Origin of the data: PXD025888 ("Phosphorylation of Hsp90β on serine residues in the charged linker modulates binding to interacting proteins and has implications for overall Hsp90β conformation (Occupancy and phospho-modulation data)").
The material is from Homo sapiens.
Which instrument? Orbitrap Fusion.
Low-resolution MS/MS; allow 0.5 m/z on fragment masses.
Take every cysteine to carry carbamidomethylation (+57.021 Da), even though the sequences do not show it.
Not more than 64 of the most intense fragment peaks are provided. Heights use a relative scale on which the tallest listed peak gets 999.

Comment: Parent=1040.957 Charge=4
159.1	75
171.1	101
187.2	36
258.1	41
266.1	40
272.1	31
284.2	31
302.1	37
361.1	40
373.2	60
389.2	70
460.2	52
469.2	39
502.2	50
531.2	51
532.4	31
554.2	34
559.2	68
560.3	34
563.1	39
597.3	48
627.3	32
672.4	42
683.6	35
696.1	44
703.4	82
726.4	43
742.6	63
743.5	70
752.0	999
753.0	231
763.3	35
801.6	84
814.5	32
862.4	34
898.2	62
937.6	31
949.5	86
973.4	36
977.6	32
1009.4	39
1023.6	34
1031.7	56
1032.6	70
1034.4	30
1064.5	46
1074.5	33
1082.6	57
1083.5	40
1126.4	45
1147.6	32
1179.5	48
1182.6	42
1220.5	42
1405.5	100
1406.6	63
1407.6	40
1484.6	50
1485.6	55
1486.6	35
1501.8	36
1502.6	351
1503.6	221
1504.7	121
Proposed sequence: unknown